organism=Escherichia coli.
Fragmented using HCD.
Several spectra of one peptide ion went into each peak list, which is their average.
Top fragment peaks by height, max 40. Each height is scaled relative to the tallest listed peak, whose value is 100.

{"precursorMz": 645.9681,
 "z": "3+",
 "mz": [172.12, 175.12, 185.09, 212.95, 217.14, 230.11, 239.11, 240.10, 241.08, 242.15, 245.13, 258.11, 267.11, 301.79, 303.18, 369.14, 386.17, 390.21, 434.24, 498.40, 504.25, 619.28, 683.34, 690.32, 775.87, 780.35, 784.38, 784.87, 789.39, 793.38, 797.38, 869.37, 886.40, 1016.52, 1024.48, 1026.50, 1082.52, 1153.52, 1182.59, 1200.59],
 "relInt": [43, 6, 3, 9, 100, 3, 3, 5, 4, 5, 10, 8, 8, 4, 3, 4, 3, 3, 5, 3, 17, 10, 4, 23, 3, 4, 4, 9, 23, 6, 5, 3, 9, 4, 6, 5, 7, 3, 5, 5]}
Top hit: (+42.01)-M(+15.99)IQEQTMLNVADNSGAR [tentative] or (+42.01)-MIQEQTM(+15.99)LNVADNSGAR [tentative]
These differ only in where the modification sits.
Peak labels under the best match:
175.12 y1
303.18 y3
386.17 internal QEQ
390.21 y4
504.25 y5
619.28 y6
690.32 y7
789.39 y8
886.40 y9-NH3
1016.52 y10
1182.59 b10-CH4SO